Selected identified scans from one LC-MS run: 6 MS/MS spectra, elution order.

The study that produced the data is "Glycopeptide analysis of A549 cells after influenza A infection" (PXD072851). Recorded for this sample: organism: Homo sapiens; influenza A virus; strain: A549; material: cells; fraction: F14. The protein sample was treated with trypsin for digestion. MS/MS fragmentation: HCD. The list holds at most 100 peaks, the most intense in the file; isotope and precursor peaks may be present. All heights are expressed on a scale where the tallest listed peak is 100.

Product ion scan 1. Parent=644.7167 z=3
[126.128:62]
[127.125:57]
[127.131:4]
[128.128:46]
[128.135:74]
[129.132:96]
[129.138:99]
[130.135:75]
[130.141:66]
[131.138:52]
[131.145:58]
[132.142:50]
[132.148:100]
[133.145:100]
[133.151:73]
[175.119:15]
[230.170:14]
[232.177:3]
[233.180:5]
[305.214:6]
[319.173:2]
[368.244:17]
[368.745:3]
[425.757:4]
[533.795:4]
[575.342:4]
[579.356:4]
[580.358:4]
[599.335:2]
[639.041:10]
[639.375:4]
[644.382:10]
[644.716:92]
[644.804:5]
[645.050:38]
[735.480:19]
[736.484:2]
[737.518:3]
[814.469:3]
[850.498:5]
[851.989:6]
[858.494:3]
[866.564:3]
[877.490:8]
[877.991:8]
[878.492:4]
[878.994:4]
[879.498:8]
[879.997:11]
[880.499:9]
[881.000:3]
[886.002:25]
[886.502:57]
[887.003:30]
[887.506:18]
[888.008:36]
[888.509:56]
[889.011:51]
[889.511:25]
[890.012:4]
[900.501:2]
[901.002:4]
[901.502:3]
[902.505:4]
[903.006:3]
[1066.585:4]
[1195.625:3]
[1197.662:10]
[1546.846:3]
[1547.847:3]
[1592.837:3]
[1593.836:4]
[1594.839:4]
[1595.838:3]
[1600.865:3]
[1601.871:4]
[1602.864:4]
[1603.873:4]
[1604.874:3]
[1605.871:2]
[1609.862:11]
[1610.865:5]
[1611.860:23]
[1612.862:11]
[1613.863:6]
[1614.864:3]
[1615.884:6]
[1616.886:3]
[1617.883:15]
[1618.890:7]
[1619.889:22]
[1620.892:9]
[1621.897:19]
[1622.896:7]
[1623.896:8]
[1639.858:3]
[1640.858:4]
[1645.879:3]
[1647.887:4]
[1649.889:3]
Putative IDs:
* [TMTpro]-K[TMTpro]ESEDQK[TMTpro]R 99%
Modified residues: a TMTpro tag on the N-terminus, a TMTpro tag on K1 and a TMTpro tag on K7
Backbone bonds with an ion: 5 of 7
Protein: MICOS complex subunit MIC19 (CHCHD3, Q9NX63)
Position in protein: 77-84
Observed mass: 1931.128 Da
Order not fixed by the main ion series: S3-E4, Q6-K7
Peak annotations: 126.128 tag reporter | 127.125 tag reporter | 127.131 tag reporter | 128.128 tag reporter | 128.135 tag reporter | 129.132 tag reporter | 129.138 tag reporter | 130.135 tag reporter | 130.141 tag reporter | 131.138 tag reporter | 131.145 tag reporter | 132.142 tag reporter | 132.148 tag reporter | 133.145 tag reporter | 133.151 tag reporter | 175.119 y1 | 305.214 intact tag | 368.244 y3 2+ | 368.745 y3 2+ isotope | 425.757 y4 2+ | 533.795 y6 2+ | 599.335 b5 2+ | 639.041 precursor-NH3 3+ | 639.375 precursor-NH3 3+ isotope | 644.716 precursor 3+ | 645.050 precursor 3+ isotope | 735.480 y3 | 736.484 y3 isotope | 737.518 b1 | 866.564 b2 | 1066.585 y6 | 1195.625 y7 | 1197.662 b5

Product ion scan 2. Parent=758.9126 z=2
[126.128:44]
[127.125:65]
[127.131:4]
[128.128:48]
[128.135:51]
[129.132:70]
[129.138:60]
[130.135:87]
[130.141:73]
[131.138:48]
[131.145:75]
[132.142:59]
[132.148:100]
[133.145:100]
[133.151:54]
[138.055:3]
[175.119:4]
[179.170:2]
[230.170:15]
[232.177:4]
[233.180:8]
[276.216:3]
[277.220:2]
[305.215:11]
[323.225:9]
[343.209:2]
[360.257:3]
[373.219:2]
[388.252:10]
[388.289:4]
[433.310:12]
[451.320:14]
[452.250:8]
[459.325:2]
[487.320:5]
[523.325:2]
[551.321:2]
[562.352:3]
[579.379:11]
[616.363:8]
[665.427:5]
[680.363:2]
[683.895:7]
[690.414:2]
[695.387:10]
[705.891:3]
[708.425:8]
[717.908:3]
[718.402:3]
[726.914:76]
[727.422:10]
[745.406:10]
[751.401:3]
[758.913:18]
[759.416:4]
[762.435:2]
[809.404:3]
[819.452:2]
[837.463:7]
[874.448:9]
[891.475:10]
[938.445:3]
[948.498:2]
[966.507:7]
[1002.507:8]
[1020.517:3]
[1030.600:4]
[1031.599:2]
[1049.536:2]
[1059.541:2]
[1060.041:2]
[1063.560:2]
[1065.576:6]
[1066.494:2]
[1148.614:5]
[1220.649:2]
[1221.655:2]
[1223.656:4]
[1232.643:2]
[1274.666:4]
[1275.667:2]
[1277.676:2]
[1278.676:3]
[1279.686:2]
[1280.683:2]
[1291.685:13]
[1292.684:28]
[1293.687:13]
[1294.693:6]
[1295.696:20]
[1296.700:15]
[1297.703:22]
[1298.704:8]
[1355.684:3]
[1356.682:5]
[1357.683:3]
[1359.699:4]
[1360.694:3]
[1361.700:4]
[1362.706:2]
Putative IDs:
* [TMTpro]-M[Oxidation]VEEEQK[TMTpro] 99%
Modified residues: a TMTpro tag on the N-terminus, oxidation on M1 and a TMTpro tag on K7
Backbone bonds with an ion: 6 of 6
Protein: Pericentriolar material 1 protein (PCM1, Q15154)
Position in protein: 1985-1991
Observed mass: 1515.811 Da
Order not fixed by the main ion series: none
Peak annotations: 126.128 tag reporter | 127.125 tag reporter | 127.131 tag reporter | 128.128 tag reporter | 128.135 tag reporter | 129.132 tag reporter | 129.138 tag reporter | 130.135 tag reporter | 130.141 tag reporter | 131.138 tag reporter | 131.145 tag reporter | 132.142 tag reporter | 132.148 tag reporter | 133.145 tag reporter | 133.151 tag reporter | 305.215 intact tag | 433.310 y1-H2O | 451.320 y1 | 452.250 b1 | 487.320 b2-CH4SO | 523.325 a2 | 551.321 b2 | 562.352 y2-NH3 | 579.379 y2 | 616.363 b3-CH4SO | 680.363 b3 | 690.414 y3-H2O | 708.425 y3 | 726.914 precursor-CH4SO 2+ | 727.422 precursor-CH4SO 2+ isotope | 745.406 b4-CH4SO | 758.913 precursor 2+ | 759.416 precursor 2+ isotope | 809.404 b4 | 819.452 y4-H2O | 837.463 y4 | 874.448 b5-CH4SO | 938.445 b5 | 948.498 y5-H2O | 966.507 y5 | 1002.507 b6-CH4SO | 1065.576 y6

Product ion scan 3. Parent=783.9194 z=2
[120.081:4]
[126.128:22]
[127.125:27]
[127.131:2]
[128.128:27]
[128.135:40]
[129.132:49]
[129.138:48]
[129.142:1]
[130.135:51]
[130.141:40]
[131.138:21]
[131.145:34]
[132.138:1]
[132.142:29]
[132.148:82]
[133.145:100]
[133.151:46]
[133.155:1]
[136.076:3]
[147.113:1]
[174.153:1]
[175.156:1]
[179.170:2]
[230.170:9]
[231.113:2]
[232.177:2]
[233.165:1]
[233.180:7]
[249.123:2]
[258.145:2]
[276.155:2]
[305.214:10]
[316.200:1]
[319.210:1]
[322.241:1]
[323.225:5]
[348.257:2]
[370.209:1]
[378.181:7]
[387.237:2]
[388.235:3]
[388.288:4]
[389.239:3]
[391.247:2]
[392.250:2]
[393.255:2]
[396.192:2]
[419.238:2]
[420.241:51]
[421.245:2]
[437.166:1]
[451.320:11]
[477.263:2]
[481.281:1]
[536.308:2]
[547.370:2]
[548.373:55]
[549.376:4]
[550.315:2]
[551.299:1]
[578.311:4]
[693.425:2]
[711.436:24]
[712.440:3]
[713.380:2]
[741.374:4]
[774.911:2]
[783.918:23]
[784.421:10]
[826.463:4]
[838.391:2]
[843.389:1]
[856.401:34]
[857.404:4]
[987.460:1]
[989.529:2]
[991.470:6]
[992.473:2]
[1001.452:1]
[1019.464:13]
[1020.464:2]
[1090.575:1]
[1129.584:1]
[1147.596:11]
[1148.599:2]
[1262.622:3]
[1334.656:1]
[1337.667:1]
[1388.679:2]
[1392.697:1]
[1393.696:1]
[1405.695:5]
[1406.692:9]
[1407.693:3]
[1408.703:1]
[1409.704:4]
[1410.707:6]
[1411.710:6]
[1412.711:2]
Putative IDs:
* [TMTpro]-DGTYDYPK[TMTpro] 99%
Modified residues: a TMTpro tag on the N-terminus and a TMTpro tag on K8
Backbone bonds with an ion: 7 of 7
Protein: Hemagglutinin (HA, A0A6H1QZ41)
Position in protein: 498-505
Observed mass: 1565.824 Da
Order not fixed by the main ion series: none
Peak annotations: 126.128 tag reporter | 127.125 tag reporter | 127.131 tag reporter | 128.128 tag reporter | 128.135 tag reporter | 129.132 tag reporter | 129.138 tag reporter | 129.142 tag reporter | 130.135 tag reporter | 130.141 tag reporter | 131.138 tag reporter | 131.145 tag reporter | 132.138 tag reporter | 132.142 tag reporter | 132.148 tag reporter | 133.145 tag reporter | 133.151 tag reporter | 133.155 tag reporter | 136.076 immonium Y | 305.214 intact tag | 392.250 a1 | 420.241 b1 | 421.245 b1 isotope | 437.166 internal-GTYD | 451.320 y1 | 477.263 b2 | 548.373 y2 | 549.376 y2 isotope | 550.315 a3 | 578.311 b3 | 693.425 y3-H2O | 711.436 y3 | 712.440 y3 isotope | 713.380 a4 | 741.374 b4 | 774.911 precursor-H2O 2+ | 783.918 precursor 2+ | 784.421 precursor 2+ isotope | 826.463 y4 | 838.391 b5-H2O | 856.401 b5 | 857.404 b5 isotope | 989.529 y5 | 991.470 a6 | 992.473 a6 isotope | 1001.452 b6-H2O | 1019.464 b6 | 1020.464 b6 isotope | 1090.575 y6 | 1129.584 y7-H2O | 1147.596 y7 | 1148.599 y7 isotope

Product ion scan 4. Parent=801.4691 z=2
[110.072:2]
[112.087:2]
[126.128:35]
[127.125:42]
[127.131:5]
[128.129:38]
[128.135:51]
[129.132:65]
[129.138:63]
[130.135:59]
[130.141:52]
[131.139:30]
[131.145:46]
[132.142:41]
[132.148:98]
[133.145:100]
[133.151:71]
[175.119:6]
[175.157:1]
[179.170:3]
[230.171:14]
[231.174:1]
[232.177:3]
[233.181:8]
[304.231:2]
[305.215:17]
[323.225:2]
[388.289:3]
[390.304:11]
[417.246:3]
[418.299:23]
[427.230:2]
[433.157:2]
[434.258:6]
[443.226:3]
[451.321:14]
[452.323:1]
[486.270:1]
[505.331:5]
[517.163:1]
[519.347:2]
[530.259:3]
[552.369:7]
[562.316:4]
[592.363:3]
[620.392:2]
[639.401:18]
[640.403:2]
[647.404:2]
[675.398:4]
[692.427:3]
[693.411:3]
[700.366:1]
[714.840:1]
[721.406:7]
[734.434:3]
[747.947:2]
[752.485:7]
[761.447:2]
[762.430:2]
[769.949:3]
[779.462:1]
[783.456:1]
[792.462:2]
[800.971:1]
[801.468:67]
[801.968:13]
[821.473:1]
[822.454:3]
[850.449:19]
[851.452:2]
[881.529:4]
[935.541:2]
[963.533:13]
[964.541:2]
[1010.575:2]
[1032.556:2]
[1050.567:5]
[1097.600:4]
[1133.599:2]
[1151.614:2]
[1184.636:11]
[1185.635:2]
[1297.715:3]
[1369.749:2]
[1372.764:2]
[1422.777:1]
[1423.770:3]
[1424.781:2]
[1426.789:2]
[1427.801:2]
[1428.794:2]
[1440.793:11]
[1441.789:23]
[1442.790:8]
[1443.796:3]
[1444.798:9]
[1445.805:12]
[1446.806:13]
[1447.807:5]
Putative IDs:
* [TMTpro]-ISSEEISTK[TMTpro] 99%
Modified residues: a TMTpro tag on the N-terminus and a TMTpro tag on K9
Backbone bonds with an ion: 8 of 8
Protein: Dystonin (DST, Q03001)
Position in protein: 1476-1484
Observed mass: 1600.924 Da
Order not fixed by the main ion series: none
Peak annotations: 126.128 tag reporter | 127.125 tag reporter | 127.131 tag reporter | 128.129 tag reporter | 128.135 tag reporter | 129.132 tag reporter | 129.138 tag reporter | 130.135 tag reporter | 130.141 tag reporter | 131.139 tag reporter | 131.145 tag reporter | 132.142 tag reporter | 132.148 tag reporter | 133.145 tag reporter | 133.151 tag reporter | 305.215 intact tag | 390.304 a1 | 418.299 b1 | 433.157 internal-SSEE | 451.321 y1 | 452.323 y1 isotope | 505.331 b2 | 552.369 y2 | 592.363 b3 | 639.401 y3 | 640.403 y3 isotope | 693.411 a4 | 721.406 b4 | 752.485 y4 | 792.462 precursor-H2O 2+ | 801.468 precursor 2+ | 801.968 precursor 2+ isotope | 822.454 a5 | 850.449 b5 | 851.452 b5 isotope | 881.529 y5 | 935.541 a6 | 963.533 b6 | 964.541 b6 isotope | 1010.575 y6 | 1032.556 b7-H2O | 1050.567 b7 | 1097.600 y7 | 1133.599 b8-H2O | 1151.614 b8 | 1184.636 y8 | 1185.635 y8 isotope

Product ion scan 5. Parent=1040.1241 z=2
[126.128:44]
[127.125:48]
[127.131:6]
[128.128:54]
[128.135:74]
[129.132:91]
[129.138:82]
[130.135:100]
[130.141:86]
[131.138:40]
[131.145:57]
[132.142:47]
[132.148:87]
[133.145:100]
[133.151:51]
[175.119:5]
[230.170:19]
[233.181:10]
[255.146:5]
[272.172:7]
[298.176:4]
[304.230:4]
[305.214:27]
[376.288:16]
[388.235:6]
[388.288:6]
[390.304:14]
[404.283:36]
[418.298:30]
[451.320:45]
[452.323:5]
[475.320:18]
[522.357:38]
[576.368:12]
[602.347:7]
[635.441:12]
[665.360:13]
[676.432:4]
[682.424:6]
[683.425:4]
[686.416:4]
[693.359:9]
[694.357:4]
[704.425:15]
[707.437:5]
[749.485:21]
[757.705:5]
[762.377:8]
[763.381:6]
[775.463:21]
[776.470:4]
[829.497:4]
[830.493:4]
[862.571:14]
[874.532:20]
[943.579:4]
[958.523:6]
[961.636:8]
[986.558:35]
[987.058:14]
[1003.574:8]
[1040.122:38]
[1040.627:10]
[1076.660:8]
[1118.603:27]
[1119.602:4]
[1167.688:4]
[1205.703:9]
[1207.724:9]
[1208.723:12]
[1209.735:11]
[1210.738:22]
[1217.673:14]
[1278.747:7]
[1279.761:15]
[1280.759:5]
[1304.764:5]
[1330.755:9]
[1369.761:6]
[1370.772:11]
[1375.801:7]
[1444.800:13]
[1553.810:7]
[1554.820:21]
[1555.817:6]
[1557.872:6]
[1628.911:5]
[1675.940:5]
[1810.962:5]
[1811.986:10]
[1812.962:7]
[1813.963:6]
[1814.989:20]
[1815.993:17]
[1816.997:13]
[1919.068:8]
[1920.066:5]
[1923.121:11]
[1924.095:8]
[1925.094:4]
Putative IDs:
* [TMTpro]-VATQAVEDVLNIAK[TMTpro] 99%
Modified residues: a TMTpro tag on the N-terminus and a TMTpro tag on K14
Backbone bonds with an ion: 13 of 13
Protein: NAD kinase 2, mitochondrial (NADK2, Q4G0N4)
Position in protein: 326-339
Observed mass: 2078.234 Da
Order not fixed by the main ion series: none
Peak annotations: 126.128 tag reporter | 127.125 tag reporter | 127.131 tag reporter | 128.128 tag reporter | 128.135 tag reporter | 129.132 tag reporter | 129.138 tag reporter | 130.135 tag reporter | 130.141 tag reporter | 131.138 tag reporter | 131.145 tag reporter | 132.142 tag reporter | 132.148 tag reporter | 133.145 tag reporter | 133.151 tag reporter | 305.214 intact tag | 376.288 a1 | 404.283 b1 | 451.320 y1 | 452.323 y1 isotope | 475.320 b2 | 522.357 y2 | 576.368 b3 | 635.441 y3 | 676.432 a4 | 686.416 b4-H2O | 704.425 b4 | 749.485 y4 | 775.463 b5 | 776.470 b5 isotope | 862.571 y5 | 874.532 b6 | 961.636 y6 | 986.558 b7-NH3 | 1003.574 b7 | 1040.122 precursor 2+ | 1040.627 precursor 2+ isotope | 1076.660 y7 | 1118.603 b8 | 1119.602 b8 isotope | 1205.703 y8 | 1217.673 b9 | 1304.764 y9 | 1330.755 b10 | 1375.801 y10 | 1444.800 b11 | 1557.872 b12 | 1628.911 b13 | 1675.940 y13

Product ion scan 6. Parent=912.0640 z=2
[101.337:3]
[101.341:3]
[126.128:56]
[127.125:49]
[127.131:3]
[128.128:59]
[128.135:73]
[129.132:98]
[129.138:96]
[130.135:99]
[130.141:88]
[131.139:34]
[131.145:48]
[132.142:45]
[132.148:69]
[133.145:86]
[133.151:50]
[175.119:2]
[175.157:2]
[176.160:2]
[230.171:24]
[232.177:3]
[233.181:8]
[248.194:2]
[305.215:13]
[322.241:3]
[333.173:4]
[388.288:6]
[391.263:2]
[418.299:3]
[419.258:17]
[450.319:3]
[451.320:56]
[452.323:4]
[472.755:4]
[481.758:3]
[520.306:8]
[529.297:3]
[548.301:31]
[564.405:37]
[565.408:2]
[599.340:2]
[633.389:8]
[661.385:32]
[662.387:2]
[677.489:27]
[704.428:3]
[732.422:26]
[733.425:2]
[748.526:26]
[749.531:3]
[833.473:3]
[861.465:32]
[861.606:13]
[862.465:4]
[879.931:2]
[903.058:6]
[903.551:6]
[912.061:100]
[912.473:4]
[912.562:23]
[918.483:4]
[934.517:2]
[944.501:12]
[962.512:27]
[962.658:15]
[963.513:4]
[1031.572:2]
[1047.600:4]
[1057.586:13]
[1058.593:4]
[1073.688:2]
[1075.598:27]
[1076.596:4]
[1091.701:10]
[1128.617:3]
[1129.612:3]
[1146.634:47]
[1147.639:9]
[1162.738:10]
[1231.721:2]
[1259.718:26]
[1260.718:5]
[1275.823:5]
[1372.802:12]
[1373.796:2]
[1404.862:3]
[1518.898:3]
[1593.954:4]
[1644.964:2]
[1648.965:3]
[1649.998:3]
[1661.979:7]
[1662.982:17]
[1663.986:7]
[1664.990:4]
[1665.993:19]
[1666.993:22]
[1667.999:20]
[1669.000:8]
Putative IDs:
* [TMTpro]-NELAETLALLK[TMTpro] 99%
Modified residues: a TMTpro tag on the N-terminus and a TMTpro tag on K11
Backbone bonds with an ion: 10 of 10
Protein: Remodeling and spacing factor 1 (RSF1, Q96T23)
Position in protein: 196-206
Observed mass: 1822.113 Da
Order not fixed by the main ion series: none
Peak annotations: 126.128 tag reporter | 127.125 tag reporter | 127.131 tag reporter | 128.128 tag reporter | 128.135 tag reporter | 129.132 tag reporter | 129.138 tag reporter | 130.135 tag reporter | 130.141 tag reporter | 131.139 tag reporter | 131.145 tag reporter | 132.142 tag reporter | 132.148 tag reporter | 133.145 tag reporter | 133.151 tag reporter | 305.215 intact tag | 391.263 a1 | 419.258 b1 | 451.320 y1 | 452.323 y1 isotope | 520.306 a2 | 548.301 b2 | 564.405 y2 | 565.408 y2 isotope | 633.389 a3 | 661.385 b3 | 662.387 b3 isotope | 677.489 y3 | 704.428 a4 | 732.422 b4 | 733.425 b4 isotope | 748.526 y4 | 749.531 y4 isotope | 833.473 a5 | 861.465 b5 | 861.606 y5 | 862.465 b5 isotope | 903.058 precursor-H2O 2+ | 912.061 precursor 2+ | 912.562 precursor 2+ isotope | 934.517 a6 | 944.501 b6-H2O | 962.512 b6 | 962.658 y6 | 963.513 b6 isotope | 1047.600 a7 | 1057.586 b7-H2O | 1058.593 b7-H2O isotope | 1073.688 y7-H2O | 1075.598 b7 | 1076.596 b7 isotope | 1091.701 y7 | 1128.617 b8-H2O | 1129.612 b8-H2O isotope | 1146.634 b8 | 1147.639 b8 isotope | 1162.738 y8 | 1231.721 a9 | 1259.718 b9 | 1260.718 b9 isotope | 1275.823 y9 | 1372.802 b10 | 1373.796 b10 isotope | 1404.862 y10